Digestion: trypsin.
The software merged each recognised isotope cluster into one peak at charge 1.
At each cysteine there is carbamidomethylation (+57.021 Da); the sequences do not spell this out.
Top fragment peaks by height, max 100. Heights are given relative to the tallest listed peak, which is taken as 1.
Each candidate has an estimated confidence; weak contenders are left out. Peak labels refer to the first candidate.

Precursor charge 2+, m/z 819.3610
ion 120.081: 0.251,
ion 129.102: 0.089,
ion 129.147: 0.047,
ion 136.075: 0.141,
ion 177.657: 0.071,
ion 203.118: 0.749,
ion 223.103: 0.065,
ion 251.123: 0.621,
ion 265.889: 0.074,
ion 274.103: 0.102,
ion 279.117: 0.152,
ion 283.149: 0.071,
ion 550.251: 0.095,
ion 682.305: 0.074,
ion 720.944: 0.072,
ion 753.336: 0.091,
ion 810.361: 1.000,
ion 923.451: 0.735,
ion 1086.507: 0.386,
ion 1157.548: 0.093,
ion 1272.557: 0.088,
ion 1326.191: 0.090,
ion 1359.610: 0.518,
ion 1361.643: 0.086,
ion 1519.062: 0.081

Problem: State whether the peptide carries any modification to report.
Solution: No, nothing to report.

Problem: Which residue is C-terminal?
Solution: Lysine, i.e. K.

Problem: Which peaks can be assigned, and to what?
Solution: y5+ at 682.31; y6+ +A at 753.34; y7+ +G at 810.36; y8+ +L at 923.45; y9+ +Y at 1086.51; y10+ +A at 1157.55; y11+ +D at 1272.56; y12+ +S at 1359.61; b2+ +FM at 279.12; y1-H2O+ at 129.10; y4-NH3+ at 550.25; a2+ at 251.12; SDA internal at 274.10; F immonium at 120.08; Y immonium at 136.08

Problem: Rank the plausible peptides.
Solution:
1) FMSDAYLGADQEYK (confident)

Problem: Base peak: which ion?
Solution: m/z: 810.361 | Ion: y7+ | Description: the last 7 residues (GADQEYK), charge 1+

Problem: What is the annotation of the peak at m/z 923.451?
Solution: The signal at m/z 923.451 is annotated y8+: the last 8 residues (LGADQEYK), charge 1+.